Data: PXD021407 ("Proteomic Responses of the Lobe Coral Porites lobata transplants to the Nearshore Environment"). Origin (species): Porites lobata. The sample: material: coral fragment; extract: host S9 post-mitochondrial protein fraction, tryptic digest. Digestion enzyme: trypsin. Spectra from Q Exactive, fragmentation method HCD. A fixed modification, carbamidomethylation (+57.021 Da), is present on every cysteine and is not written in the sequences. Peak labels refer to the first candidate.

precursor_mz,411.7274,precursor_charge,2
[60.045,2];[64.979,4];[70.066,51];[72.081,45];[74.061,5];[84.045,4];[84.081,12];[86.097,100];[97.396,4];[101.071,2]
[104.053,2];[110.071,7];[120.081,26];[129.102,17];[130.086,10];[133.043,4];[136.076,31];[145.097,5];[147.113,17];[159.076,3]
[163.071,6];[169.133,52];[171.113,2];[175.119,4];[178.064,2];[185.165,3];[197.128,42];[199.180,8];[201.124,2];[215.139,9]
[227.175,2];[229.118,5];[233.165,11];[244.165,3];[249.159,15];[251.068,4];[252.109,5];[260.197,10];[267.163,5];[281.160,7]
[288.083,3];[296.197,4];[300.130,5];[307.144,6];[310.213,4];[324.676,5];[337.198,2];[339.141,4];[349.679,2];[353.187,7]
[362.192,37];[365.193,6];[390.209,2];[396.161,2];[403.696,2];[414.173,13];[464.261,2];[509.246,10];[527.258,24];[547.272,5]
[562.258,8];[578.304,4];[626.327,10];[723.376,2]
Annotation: 60.045 is imm(S) | 70.066 is imm(P) | 72.081 is imm(V) | 86.097 is imm(L/I) | 110.071 is imm(H) | 163.071 is y2 | 169.133 is a2 | 171.113 is internal IG | 197.128 is b2 | 252.109 is internal GGH | 296.197 is b3 | 300.130 is y3 | 310.213 is internal PVI | 339.141 is y4-H2O | 353.187 is y8-H2O++ | 362.192 is y8++ | 365.193 is internal IGGH | 396.161 is y5-H2O | 414.173 is y5 | 509.246 is y6-H2O | 527.258 is y6 | 626.327 is y7 | 723.376 is y8
Candidate peptides: {"VPVIGGHSG": "confident, 99%"}
Modified residues: none; Calculated mass: 821.4396 Da; Matched intensity: 62%; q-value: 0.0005; Protein match: Malate dehydrogenase (PLOB_00047533, A0ABN8PVY9); Location: 196-204; Precursor neutral mass: 821.440 Da; Specificity: one end was not made by the enzyme